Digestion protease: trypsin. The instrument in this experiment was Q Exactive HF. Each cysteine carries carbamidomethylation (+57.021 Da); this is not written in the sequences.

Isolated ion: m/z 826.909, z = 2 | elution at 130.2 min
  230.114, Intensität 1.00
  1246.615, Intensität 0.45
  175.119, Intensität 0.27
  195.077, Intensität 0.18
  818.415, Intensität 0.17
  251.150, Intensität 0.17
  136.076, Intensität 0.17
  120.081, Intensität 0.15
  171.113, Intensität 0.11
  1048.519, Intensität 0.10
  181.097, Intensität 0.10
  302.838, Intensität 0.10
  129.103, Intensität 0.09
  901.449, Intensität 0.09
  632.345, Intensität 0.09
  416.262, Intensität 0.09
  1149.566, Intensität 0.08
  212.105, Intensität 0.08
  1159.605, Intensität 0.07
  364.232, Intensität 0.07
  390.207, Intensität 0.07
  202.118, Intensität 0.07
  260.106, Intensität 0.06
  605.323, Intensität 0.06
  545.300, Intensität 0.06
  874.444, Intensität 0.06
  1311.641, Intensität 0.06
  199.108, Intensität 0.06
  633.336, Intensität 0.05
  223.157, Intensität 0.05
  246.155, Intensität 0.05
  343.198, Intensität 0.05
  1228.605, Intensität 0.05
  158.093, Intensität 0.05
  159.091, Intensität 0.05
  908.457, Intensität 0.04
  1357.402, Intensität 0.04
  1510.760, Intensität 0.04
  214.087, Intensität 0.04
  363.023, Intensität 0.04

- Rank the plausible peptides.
  * TQIPTFM[Oxidation]WSEAVAR (confidence 99%)

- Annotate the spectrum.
  120.081: immonium F, 158.093: y1-17, 159.091: immonium W, 171.113: int. AV, 175.119: y1, 181.097: int. PT-18, 199.108: int. PT, 202.118: a2, 212.105: b2-18, 230.114: b2, 246.155: y2, 343.198: b3, 416.262: y4, 545.300: y5, 818.415: y7, 901.449: y8-64, 1048.519: y9-64, 1149.566: y10-64, 1246.615: y11-64

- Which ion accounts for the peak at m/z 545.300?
  m/z 545.300 represents y5, namely the last 5 residues (EAVAR), charge 1+.

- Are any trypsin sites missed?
  It has none.